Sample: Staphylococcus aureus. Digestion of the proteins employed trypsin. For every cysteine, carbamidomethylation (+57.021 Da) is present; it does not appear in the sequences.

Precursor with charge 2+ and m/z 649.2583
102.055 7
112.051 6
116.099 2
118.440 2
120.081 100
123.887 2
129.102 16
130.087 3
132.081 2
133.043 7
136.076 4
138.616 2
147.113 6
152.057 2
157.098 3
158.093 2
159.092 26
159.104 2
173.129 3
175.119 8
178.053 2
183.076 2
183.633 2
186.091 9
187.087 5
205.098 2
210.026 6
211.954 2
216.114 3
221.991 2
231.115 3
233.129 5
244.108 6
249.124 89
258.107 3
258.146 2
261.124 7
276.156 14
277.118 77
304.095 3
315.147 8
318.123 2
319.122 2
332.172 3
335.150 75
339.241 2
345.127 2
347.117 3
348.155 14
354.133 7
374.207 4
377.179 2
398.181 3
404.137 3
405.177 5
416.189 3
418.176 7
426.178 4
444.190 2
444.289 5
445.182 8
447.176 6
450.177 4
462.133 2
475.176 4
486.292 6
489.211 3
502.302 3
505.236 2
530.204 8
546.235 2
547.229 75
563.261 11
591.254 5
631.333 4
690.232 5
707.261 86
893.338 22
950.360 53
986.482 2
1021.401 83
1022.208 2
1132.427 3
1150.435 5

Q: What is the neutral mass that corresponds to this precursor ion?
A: M = (m/z − 1.00728) × 2 = 1296.502 Da.

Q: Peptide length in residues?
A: The peptide has 10 residues.

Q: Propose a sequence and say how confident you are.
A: FEAGWCPDCR
Posterior probability: 0.99

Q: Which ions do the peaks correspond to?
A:
immonium F 120.081
a2 249.124
y5 707.261
y8 1021.401
b2 277.118
y2 335.150
y4 547.229
y7 950.360
immonium W 159.092
y6 893.338
b3 348.155
a5 563.261
y4-NH3 530.204
internal AGW 315.147
y1 175.119
y5^2+ 354.133
immonium C(cam) 133.043
immonium E 102.055
internal GW 244.108
y6^2+ 447.176
b5 591.254
y5-NH3 690.232
y9 1150.435
b4 405.177
internal AGWC 475.176
y3 450.177
internal WC 347.117
internal GW-CO 216.114
internal GWC 404.137
y9-H2O 1132.427
internal EAG 258.107
y2-NH3 318.123
y5-H2O^2+ 345.127
internal EAGW 444.190
y1-NH3 158.093
a4 377.179
internal WC-CO 319.122

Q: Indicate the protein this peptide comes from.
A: Thioredoxin family protein (LB359_05375, A0AAW4Y785), residues 24 to 33 (other genes whose proteins hold it: 5).

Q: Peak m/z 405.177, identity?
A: m/z: 405.177 | Ion: b4 | Description: the first 4 residues (FEAG), charge 1+

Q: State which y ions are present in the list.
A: y1, y2, y3, y4, y5, y6, y7, y8 and y9.